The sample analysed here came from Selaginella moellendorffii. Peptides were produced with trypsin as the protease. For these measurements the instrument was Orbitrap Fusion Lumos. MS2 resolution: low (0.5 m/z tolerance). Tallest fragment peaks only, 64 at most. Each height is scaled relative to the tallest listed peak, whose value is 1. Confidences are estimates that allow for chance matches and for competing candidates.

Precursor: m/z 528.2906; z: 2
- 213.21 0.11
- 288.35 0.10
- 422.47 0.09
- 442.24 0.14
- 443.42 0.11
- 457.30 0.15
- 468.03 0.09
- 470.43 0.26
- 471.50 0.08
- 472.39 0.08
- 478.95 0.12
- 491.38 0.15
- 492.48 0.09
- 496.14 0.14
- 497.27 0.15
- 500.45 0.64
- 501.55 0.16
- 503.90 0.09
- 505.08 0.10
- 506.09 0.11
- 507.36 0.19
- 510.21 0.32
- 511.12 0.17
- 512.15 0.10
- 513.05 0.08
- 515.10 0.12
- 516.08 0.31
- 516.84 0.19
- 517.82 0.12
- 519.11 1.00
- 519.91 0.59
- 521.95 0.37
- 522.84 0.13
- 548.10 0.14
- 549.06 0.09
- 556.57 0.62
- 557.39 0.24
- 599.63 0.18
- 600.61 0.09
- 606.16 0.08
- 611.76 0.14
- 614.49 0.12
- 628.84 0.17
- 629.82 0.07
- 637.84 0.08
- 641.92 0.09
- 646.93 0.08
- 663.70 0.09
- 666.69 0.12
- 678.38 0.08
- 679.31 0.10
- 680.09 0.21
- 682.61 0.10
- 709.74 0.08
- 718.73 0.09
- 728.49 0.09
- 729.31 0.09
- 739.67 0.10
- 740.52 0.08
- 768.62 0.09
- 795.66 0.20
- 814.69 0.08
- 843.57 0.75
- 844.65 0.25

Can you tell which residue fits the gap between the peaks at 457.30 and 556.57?
A difference of 99.27 is observed; it matches valine (V), residue mass 99.07.

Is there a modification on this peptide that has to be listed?
No, there is none to report.

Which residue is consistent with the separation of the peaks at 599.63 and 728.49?
The spacing of 128.86 matches glutamate (E), whose residue mass is 129.04.

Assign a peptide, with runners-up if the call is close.
VLDEVPDLR (secure, 99%)

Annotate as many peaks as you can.
288.35: y2
500.45: y4
599.63: y5
728.49: y6
843.57: y7
422.47: y7^2
213.21: b2
457.30: b4
556.57: b5
768.62: b7
519.11: p-H2O^2
501.55: y4 isotope
557.39: b5 isotope
600.61: y5 isotope
844.65: y7 isotope